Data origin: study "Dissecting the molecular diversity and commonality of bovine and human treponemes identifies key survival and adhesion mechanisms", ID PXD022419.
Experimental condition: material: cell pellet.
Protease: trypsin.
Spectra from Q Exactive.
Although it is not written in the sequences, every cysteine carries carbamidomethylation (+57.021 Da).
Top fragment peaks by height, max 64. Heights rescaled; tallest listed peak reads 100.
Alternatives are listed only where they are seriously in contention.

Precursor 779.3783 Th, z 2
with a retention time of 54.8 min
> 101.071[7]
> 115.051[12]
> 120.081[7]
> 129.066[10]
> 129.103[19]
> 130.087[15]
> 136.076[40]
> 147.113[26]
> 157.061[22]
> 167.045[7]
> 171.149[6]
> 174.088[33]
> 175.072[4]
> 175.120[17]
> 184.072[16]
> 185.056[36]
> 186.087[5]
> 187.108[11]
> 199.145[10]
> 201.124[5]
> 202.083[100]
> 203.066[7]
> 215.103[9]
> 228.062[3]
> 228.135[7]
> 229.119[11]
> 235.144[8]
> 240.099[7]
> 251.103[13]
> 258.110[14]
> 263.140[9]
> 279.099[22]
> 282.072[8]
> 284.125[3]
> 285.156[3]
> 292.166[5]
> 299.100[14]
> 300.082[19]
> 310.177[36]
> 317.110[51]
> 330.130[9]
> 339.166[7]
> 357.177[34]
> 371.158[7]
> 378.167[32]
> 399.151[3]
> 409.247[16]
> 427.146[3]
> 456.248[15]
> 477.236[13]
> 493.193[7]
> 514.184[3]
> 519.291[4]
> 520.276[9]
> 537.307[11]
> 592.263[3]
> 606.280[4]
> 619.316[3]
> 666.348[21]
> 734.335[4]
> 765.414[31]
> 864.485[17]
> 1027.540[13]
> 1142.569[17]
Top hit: NSDVDYVVEQVYK (prob. 99%)
Elemental formula: C69H104N16O25 | Calculated mass: 1556.7359 Da | Mass error: +4.0 ppm | Share of listed intensity explained: 87% | Protein: dTDP-4-amino-4,6-dideoxygalactose transaminase (rffA, A0AAE6ITN6) | Residues: 360-372 | Neutral mass: 1556.742 Da
Ion assignments: 101.071 imm. Q; 129.103 y1-H2O; 130.087 y1-NH3; 136.076 imm. Y; 147.113 y1; 171.149 internal VV-CO; 174.088 a2; 175.072 internal SD-CO; 184.072 b2-H2O; 185.056 b2-NH3; 187.108 internal DV-CO; 199.145 internal VV; 201.124 internal VE-CO; 202.083 b2; 203.066 internal SD; 215.103 internal DV; 228.135 internal QV; 229.119 internal VE; 235.144 internal YV-CO; 240.099 internal EQ-H2O; 251.103 internal DY-CO; 258.110 internal EQ; 263.140 internal YV; 279.099 internal DY; 292.166 y2-H2O; 299.100 b3-H2O; 300.082 b3-NH3; 310.177 y2; 317.110 b3; 330.130 internal DVD; 339.166 internal VEQ-H2O; 357.177 internal VEQ; 378.167 internal VDY; 399.151 b4-NH3; 409.247 y3; 456.248 internal VVEQ; 477.236 internal VDYV; 493.193 internal DVDY; 514.184 b5-NH3; 519.291 y4-H2O; 520.276 y4-NH3; 537.307 y4; 666.348 y5; 765.414 y6; 864.485 y7; 1027.540 y8; 1142.569 y9